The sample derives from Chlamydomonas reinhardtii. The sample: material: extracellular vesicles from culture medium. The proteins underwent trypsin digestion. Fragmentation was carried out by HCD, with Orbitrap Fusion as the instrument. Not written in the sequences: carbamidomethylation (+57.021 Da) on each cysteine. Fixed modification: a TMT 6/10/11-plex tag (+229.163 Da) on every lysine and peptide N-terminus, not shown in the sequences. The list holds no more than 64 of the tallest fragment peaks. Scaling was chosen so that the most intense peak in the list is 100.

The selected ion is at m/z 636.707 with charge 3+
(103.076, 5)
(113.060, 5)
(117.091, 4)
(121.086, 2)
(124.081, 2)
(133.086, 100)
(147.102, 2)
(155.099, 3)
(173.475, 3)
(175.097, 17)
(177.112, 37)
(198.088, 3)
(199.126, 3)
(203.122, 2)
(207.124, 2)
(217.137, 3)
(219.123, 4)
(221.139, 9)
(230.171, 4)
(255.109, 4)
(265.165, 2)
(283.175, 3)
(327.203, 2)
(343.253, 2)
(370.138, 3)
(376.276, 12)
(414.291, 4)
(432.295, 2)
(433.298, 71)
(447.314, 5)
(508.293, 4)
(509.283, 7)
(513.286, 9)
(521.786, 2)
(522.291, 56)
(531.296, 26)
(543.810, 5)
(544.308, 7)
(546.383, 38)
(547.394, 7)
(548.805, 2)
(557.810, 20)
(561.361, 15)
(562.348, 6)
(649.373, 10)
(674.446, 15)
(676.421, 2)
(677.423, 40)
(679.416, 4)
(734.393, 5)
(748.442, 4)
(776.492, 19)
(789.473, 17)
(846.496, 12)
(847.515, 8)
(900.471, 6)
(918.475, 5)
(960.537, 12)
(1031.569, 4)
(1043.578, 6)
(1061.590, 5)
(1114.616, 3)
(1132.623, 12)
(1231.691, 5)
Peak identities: 376.276 is y1, 433.298 is y2, 546.383 is y3, 677.423 is y4, 776.492 is y5, 343.253 is b1, 414.291 is b2, 561.361 is b3, 674.446 is b4, 789.473 is b5, 846.496 is b6, 960.537 is b7, 1061.590 is b8, 1132.623 is b9, 1231.691 is b10, 1043.578 is b8-18, 1114.616 is b9-18, 230.171 is whole tag
Candidate sequences:
  IAFLDGNTAVMLGK, probability 0.99
Modified residues: only the fixed ones
Formula: C81[13C]8H148N18[15N]2O23S
Share of listed intensity explained: 41%
Backbone bonds with an ion: 13 of 13
Stretches of unproven order: none